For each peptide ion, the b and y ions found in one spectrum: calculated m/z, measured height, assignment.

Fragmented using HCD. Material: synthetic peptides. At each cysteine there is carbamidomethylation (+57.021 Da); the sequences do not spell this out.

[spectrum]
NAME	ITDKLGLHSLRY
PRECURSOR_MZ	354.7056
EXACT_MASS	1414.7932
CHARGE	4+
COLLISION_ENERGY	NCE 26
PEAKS
productMz 338.1823; I 130; id y(2)
productMz 362.8855; I 60; id y(9)+++
productMz 394.7243; I 20; id y(6)++
productMz 401.2278; I 120; id y(10)+++
productMz 423.2350; I 150; id y(7)++
productMz 434.9103; I 999; id y(11)+++
productMz 451.2664; I 40; id y(3)
productMz 458.2609; I 10; id b(4)
productMz 479.7771; I 190; id y(8)++
productMz 538.2984; I 250; id y(4)
productMz 543.8246; I 250; id y(9)++
productMz 601.3380; I 120; id y(10)++
productMz 628.3665; I 30; id b(6)
productMz 675.3573; I 60; id y(5)
productMz 845.4628; I 40; id y(7)
productMz 958.5469; I 20; id y(8)

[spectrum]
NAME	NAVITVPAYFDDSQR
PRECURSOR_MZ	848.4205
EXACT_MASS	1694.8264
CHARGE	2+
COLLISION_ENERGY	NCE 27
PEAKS
productMz 175.1190; I 20; id y(1)
productMz 186.0873; I 70; id b(2)
productMz 285.1557; I 350; id b(3)
productMz 390.2096; I 50; id y(3)
productMz 398.2398; I 70; id b(4)
productMz 499.2875; I 50; id b(5)
productMz 505.2365; I 30; id y(4)
productMz 549.7462; I 30; id y(9)++
productMz 598.3559; I 20; id b(6)
productMz 930.3952; I 20; id y(7)
productMz 1076.5775; I 20; id b(10)
productMz 1098.4851; I 999; id y(9)
productMz 1197.5535; I 90; id y(10)
productMz 1298.6012; I 200; id y(11)
productMz 1411.6852; I 130; id y(12)

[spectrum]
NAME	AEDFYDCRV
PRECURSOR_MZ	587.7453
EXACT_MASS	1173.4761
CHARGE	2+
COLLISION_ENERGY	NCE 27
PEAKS
productMz 201.0870; I 480; id b(2)
productMz 274.1874; I 30; id y(2)
productMz 316.1139; I 470; id b(3)
productMz 356.6578; I 30; id y(5)++
productMz 430.1920; I 30; id y(6)++
productMz 434.2180; I 310; id y(3)
productMz 463.1823; I 70; id b(4)
productMz 487.7055; I 20; id y(7)++
productMz 529.2058; I 10; id b(8)++
productMz 549.2449; I 430; id y(4)
productMz 552.2267; I 30; id y(8)++
productMz 626.2457; I 20; id b(5)
productMz 712.3083; I 729; id y(5)
productMz 741.2726; I 10; id b(6)
productMz 859.3767; I 420; id y(6)
productMz 974.4036; I 999; id y(7)
productMz 1103.4463; I 20; id y(8)

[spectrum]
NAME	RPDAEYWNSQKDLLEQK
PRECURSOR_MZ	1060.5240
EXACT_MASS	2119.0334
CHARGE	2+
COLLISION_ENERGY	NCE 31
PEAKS
productMz 147.1128; I 125; id y(1)
productMz 254.1611; I 562; id b(2)
productMz 275.1714; I 562; id y(2)
productMz 369.1881; I 999; id b(3)
productMz 404.2140; I 562; id y(3)
productMz 440.2252; I 125; id b(4)
productMz 517.2980; I 562; id y(4)
productMz 569.2678; I 375; id b(5)
productMz 630.3821; I 624; id y(5)
productMz 732.3311; I 437; id b(6)
productMz 745.4091; I 312; id y(6)
productMz 745.8366; I 687; id b(12)++
productMz 802.3786; I 375; id b(13)++
productMz 858.9207; I 125; id b(14)++
productMz 873.5040; I 125; id y(7)
productMz 918.4105; I 437; id b(7)
productMz 923.4420; I 312; id b(15)++
productMz 987.4713; I 312; id b(16)++
productMz 1032.4534; I 437; id b(8)
productMz 1119.4854; I 125; id b(9)
productMz 1247.5439; I 500; id b(10)
productMz 1375.6389; I 312; id b(11)
productMz 1490.6659; I 500; id b(12)
productMz 1603.7500; I 125; id b(13)
productMz 1716.8340; I 187; id b(14)
productMz 1751.8599; I 125; id y(14)
productMz 1845.8766; I 125; id b(15)

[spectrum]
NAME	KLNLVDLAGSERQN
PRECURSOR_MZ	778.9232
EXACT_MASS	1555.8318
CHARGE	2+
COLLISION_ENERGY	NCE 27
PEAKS
productMz 469.3133; I 285; id b(4)
productMz 568.3817; I 571; id b(5)
productMz 683.4086; I 571; id b(6)
productMz 690.3165; I 714; id y(6)
productMz 712.8964; I 285; id b(13)++
productMz 761.3536; I 571; id y(7)
productMz 796.4927; I 285; id b(7)
productMz 867.5298; I 285; id b(8)
productMz 874.4377; I 714; id y(8)
productMz 989.4647; I 999; id y(9)
productMz 1088.5331; I 571; id y(10)
productMz 1201.6172; I 143; id y(11)
productMz 1315.6600; I 428; id y(12)

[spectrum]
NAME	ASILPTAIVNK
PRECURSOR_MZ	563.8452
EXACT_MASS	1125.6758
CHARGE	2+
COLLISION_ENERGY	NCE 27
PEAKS
productMz 147.1128; I 20; id y(1)
productMz 159.0764; I 20; id b(2)
productMz 261.1557; I 30; id y(2)
productMz 272.1605; I 260; id b(3)
productMz 360.2242; I 40; id y(3)
productMz 371.7265; I 160; id y(7)++
productMz 385.2445; I 120; id b(4)
productMz 428.2686; I 70; id y(8)++
productMz 473.3082; I 20; id y(4)
productMz 482.2973; I 40; id b(5)
productMz 544.3453; I 20; id y(5)
productMz 645.3930; I 30; id y(6)
productMz 742.4457; I 999; id y(7)
productMz 855.5298; I 170; id y(8)
productMz 968.6139; I 30; id y(9)

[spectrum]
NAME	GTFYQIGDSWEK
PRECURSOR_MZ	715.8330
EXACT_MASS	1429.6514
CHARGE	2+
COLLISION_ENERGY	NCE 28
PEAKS
productMz 147.1128; I 80; id y(1)
productMz 159.0764; I 50; id b(2)
productMz 276.1554; I 80; id y(2)
productMz 306.1448; I 150; id b(3)
productMz 462.2347; I 60; id y(3)
productMz 469.2082; I 90; id b(4)
productMz 481.7325; I 20; id y(8)++
productMz 549.2667; I 190; id y(4)
productMz 563.2642; I 60; id y(9)++
productMz 597.2667; I 50; id b(5)
productMz 636.7984; I 40; id y(10)++
productMz 664.2937; I 100; id y(5)
productMz 710.3508; I 50; id b(6)
productMz 721.3151; I 999; id y(6)
productMz 834.3992; I 899; id y(7)
productMz 962.4578; I 500; id y(8)
productMz 1125.5211; I 500; id y(9)
productMz 1272.5895; I 110; id y(10)